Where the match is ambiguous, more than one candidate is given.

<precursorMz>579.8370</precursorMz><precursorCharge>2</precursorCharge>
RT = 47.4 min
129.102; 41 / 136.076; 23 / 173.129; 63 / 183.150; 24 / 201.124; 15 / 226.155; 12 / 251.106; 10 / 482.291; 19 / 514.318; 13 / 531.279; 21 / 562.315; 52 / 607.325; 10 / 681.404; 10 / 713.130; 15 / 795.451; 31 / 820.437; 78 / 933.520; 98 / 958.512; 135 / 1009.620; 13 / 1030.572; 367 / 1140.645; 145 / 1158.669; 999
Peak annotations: 251.11 = y2 +TM, 607.33 = y5 +RVT, 820.44 = y7 +NV, 933.52 = y8 +I, 1030.57 = y9 +P, 226.16 = b2 +KP, 1009.62 = b9, 1158.67 = precursor
Peptide matches:
  KPINVRVTTM [99%]
Monoisotopic mass: 1157.6591 Da; Precursor error: +0.3 ppm; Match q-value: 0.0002

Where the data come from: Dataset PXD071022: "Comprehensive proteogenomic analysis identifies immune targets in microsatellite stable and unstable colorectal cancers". The sample was sourced from Homo sapiens. Sample details: material: primary tumor tissue (colon); clinical group: colorectal adenocarcinoma; extract: HLA class I peptides (W6/32 immunoprecipitation). The analysis was done without digesting the sample with a protease. The experiment used Orbitrap Ascend as its mass spectrometer.